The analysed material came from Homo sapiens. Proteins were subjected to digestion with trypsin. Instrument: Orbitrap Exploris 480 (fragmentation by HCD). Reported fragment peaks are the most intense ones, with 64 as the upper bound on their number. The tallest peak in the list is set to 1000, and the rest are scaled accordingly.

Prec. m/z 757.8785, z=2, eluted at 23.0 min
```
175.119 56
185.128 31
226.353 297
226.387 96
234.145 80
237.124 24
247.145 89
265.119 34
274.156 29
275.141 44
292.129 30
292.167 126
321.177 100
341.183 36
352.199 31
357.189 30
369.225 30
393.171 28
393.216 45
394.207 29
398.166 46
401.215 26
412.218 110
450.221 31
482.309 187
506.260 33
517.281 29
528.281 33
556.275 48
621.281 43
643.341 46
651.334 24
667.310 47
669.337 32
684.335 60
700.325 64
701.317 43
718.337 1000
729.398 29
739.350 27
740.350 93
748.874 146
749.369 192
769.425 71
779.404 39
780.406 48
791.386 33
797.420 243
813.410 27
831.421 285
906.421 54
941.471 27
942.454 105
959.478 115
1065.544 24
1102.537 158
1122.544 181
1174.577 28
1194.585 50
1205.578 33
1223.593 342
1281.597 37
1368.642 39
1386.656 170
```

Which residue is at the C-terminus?
Lysine, written K.

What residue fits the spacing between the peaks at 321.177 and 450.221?
The gap equals 129.044 and corresponds to glutamate (E), which has a residue mass of 129.043.

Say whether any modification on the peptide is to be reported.
No, none to report.

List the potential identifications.
KYTYQLPGNESSK [very strong]

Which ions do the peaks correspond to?
718.337 -> y7+, 1223.593 -> y11+, 831.421 -> y8+, 797.420 -> b6+, 749.369 -> precursor-NH3++, 1122.544 -> y10+, 1386.656 -> y12+, 748.874 -> precursor-H2O++, 292.167 -> b2+, 959.478 -> y9+, 942.454 -> y9-NH3+, 321.177 -> y3+, 234.145 -> y2+, 769.425 -> a6+, 700.325 -> y7-H2O+, 684.335 -> b5+, 1194.585 -> b10+, 556.275 -> b4+, 667.310 -> b5-NH3+, 398.166 -> int PGNE, 393.216 -> b3+, 275.141 -> b2-NH3+, 701.317 -> y7-NH3+, 621.281 -> y6+, 779.404 -> b6-H2O+, 1368.642 -> b12+, 265.119 -> int YT, 506.260 -> int TYQL, 528.281 -> a4+, 1205.578 -> y11-H2O+, 450.221 -> y4+, 292.129 -> int YQ, 274.156 -> b2-H2O+, 813.410 -> y8-H2O+, 941.471 -> y9-H2O+, 1065.544 -> b9+, 237.124 -> int YT-CO

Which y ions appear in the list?
y2, y3, y4, y6, y7, y8, y9, y10, y11 and y12.

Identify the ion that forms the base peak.
It is y7+ at m/z 718.337: the last 7 residues (PGNESSK), charge 1+.

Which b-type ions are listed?
b2, b3, b4, b5, b6, b9, b10 and b12.